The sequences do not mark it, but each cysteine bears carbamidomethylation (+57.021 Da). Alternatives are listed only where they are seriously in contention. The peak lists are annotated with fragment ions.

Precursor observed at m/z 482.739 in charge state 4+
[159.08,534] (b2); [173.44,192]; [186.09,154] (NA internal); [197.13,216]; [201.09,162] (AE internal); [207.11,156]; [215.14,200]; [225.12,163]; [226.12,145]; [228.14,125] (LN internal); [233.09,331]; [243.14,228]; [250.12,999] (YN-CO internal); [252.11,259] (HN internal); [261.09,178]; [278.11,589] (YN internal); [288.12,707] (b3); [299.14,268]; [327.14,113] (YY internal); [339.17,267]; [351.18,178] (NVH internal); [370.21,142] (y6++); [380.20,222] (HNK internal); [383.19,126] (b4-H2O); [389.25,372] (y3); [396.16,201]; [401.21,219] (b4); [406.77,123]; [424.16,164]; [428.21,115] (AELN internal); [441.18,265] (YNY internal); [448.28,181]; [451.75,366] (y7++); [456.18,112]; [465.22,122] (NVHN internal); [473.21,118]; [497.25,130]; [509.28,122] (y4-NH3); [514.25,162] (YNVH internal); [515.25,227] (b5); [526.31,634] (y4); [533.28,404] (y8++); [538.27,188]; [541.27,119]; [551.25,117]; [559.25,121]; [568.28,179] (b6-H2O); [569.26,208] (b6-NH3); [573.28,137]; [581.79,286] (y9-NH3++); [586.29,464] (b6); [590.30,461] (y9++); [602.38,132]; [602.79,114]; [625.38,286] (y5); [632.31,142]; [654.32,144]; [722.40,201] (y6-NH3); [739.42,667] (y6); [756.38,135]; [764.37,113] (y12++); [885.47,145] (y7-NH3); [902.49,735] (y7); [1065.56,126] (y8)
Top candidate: SAELNAYNYYNVHNKK
Assignment confidence: 99%
Modified residues: none
Molecular formula: C86H126N24O27
Protein match: Major outer membrane protein (HMPREF0397_1003, D5RCR8)
Protein positions: 235-250
Protein's organism: Fusobacterium nucleatum
Order not shown by the fragments: S1-A2, N14-K16

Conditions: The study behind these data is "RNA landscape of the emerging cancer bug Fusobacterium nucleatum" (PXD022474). Sample: Fusobacterium nucleatum subsp. nucleatum ATCC 23726. Conditions of this sample: strain: ATCC 23726. Cleavage enzyme: trypsin. Spectra were acquired by HCD fragmentation; the instrument was Orbitrap Fusion.